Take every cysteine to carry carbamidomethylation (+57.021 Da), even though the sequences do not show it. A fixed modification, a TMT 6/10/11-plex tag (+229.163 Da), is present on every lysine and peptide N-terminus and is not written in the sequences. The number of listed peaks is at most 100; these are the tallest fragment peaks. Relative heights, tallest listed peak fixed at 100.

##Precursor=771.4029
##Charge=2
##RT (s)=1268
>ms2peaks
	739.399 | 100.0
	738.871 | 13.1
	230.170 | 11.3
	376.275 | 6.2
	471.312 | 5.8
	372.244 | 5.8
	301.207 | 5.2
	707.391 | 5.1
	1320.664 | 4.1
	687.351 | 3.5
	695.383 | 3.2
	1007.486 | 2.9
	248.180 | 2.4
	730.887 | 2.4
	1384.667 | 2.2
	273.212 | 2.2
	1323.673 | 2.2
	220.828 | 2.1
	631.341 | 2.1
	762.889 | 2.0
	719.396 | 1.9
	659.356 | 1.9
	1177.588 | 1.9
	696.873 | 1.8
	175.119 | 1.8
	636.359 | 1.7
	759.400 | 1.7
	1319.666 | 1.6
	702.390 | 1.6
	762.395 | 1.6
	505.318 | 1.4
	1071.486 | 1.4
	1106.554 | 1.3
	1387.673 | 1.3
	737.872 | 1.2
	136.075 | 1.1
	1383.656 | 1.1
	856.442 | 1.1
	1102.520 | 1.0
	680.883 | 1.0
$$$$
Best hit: AAVCQM(+15.99)MEK
Estimated probability: 0.95
Mods: oxidation on M6; Molecular formula: C58[13C]8H114N14[15N]2O19S3; Precursor error: +6.2 ppm; Bonds covered: 8 of 8; Neutral mass: 1540.791 Da; Residues the ladder does not order: none
Peak labels: cleaved tag at 230.170; a1 at 273.212; b1 at 301.207; b2 at 372.244; y1 at 376.275; b3 at 471.312; y2 at 505.318; b4 at 631.341; y3 at 636.359; y4-CH4SO at 719.396; parent-CH4SO^2+ at 739.399; b5 at 759.400; parent-H2O^2+ at 762.395; parent-NH3^2+ at 762.889; y6-CH4SO at 1007.486; y6 at 1071.486; b8-CH4SO at 1102.520; y7-CH4SO at 1106.554; y8-CH4SO at 1177.588

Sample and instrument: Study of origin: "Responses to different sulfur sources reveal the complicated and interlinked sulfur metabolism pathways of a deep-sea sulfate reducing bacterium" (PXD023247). Source species: Oceanidesulfovibrio marinus. The proteins had been digested by trypsin. Mass spectrometer: Q Exactive Plus. Fragmentation method: HCD.